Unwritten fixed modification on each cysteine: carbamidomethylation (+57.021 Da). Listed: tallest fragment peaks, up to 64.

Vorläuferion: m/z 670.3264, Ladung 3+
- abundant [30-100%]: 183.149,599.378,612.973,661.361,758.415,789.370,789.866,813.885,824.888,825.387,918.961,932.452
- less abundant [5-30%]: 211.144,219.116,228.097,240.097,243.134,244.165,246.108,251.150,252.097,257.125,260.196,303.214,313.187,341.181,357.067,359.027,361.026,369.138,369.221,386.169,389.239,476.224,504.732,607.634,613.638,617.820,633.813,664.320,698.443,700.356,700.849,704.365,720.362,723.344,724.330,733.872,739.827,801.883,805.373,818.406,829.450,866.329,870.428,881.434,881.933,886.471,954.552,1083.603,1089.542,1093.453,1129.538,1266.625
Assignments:
- 252.097: b3-NH3
- 257.125: internal QGA
- 260.196: y2
- 612.973: y18^3
- 633.813: y13^2
- 664.320: precursor-NH3^3
- 733.872: y15^2
- 739.827: b15^2
- 758.415: y8
- 805.373: y16-NH3^2
- 813.885: y16^2
- 829.450: y9
- 870.428: y17^2
- 886.471: y10
- 918.961: y18^2
- 1266.625: y13
Ranked matches:
  GNPICSLHDQGAGGNGNVLK selected as M+1 [toss-up]
  GN[Deamidated]PICSLHDQGAGGNGNVLK [long shot]
Protein match: Phosphoribosylformylglycinamidine synthase (PFAS, O15067)

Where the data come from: The biological source of the sample is Homo sapiens. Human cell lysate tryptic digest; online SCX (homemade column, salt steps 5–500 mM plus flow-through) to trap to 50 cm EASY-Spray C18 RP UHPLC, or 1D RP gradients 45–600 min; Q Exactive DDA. Recorded for this sample: material: cell lysate tryptic digest; method: 1D RP UHPLC-MS/MS, 480 min gradient. Protease: trypsin. Fragmentation was carried out by HCD.